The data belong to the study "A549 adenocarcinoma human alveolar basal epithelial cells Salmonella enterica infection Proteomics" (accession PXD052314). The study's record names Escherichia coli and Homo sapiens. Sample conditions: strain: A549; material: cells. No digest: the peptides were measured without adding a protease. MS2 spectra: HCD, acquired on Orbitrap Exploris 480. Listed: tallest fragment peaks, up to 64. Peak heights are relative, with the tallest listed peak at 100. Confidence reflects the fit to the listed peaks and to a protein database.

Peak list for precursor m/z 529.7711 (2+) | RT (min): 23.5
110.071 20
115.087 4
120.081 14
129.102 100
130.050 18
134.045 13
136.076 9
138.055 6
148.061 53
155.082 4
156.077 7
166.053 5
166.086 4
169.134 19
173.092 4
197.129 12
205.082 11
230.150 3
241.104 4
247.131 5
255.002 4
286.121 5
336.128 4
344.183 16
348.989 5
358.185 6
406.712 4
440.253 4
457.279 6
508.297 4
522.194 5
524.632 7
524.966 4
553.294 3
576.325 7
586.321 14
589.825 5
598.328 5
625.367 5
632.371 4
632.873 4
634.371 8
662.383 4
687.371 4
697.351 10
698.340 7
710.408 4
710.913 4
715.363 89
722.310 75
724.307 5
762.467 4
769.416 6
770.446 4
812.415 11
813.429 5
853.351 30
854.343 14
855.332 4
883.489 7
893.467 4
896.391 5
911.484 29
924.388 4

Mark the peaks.
b6: 715.363
y1: 148.061
b8: 911.484
y1-H2O: 130.050
y3: 344.183
b5: 586.321
b7: 812.415
b6-H2O: 697.351
a8: 883.489
b6-NH3: 698.340
b4: 457.279
b6^2: 358.185
y2: 247.131
a6: 687.371
b4-NH3: 440.253
b8-H2O: 893.467
b7^2: 406.712

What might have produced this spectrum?
1. KSLQEEPVE - confident, 99%

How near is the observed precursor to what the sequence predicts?
m/z (calc) = 529.7719; error = -1.4 ppm.